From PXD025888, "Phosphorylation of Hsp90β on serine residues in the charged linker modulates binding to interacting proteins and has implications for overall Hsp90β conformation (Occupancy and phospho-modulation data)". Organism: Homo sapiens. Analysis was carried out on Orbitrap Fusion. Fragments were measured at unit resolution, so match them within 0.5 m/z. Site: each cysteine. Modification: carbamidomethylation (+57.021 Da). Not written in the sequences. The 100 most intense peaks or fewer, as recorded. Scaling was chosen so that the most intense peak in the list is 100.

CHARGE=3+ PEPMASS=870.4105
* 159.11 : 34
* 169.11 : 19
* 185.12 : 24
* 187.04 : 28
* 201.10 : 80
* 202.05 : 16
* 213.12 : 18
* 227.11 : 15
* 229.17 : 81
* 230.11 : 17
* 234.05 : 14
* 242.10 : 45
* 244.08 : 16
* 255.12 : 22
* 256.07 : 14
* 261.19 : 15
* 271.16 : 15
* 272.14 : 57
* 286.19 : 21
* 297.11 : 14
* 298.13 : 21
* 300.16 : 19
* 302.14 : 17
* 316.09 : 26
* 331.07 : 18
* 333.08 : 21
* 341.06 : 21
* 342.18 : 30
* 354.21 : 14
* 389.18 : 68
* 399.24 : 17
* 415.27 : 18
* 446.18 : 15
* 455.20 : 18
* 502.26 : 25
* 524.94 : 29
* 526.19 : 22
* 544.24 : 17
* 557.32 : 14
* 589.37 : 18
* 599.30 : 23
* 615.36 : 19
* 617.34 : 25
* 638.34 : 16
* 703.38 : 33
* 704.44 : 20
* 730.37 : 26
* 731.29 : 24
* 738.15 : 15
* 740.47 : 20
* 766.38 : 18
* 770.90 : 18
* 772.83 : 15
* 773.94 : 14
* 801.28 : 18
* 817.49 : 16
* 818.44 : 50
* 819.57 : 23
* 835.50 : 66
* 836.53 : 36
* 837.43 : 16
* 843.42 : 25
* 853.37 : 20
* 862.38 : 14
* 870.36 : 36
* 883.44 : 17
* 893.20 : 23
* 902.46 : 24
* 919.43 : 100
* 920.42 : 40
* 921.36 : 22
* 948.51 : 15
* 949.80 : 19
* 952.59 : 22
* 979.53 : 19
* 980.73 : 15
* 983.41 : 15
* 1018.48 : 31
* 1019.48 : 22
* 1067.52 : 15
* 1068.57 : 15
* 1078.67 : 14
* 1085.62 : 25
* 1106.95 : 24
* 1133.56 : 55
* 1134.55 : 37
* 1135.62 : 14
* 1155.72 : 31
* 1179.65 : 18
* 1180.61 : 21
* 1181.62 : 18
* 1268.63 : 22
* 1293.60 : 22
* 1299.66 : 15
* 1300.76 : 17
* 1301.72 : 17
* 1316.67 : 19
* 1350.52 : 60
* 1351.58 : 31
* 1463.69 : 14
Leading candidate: DLLSDWLDSTLGCDVTDNSIFSK[Label:13C(6)15N(2)]
How sure: secure, 99%
Modifications: a heavy SILAC label on K23; Molecular formula: C106[13C]6H173N25[15N]2O42S; Theoretical neutral mass: 2608.2094 Da; Precursor error: +0.1 ppm; Backbone bonds with an ion: 17 of 22; From protein: Cysteine--tRNA ligase, cytoplasmic (CARS1, P49589); Organism: Homo sapiens
Fragment matches: imm W = 159.11 | a2 = 201.10 | b2 = 229.17 | y2 = 242.10 | b3 = 342.18 | y3 = 389.18 | y4 = 502.26 | b5 = 544.24 | y5 = 589.37 | y6 = 703.38 | b6 = 730.37 | y7 = 818.44 | y7 13C = 819.57 | b7 = 843.42 | y8 = 919.43 | y8 13C = 920.42 | y9 = 1018.48 | y9 13C = 1019.48 | y10 = 1133.56 | y11 = 1293.60 | b12 = 1316.67 | y12 = 1350.52 | y12 13C = 1351.58 | y13 = 1463.69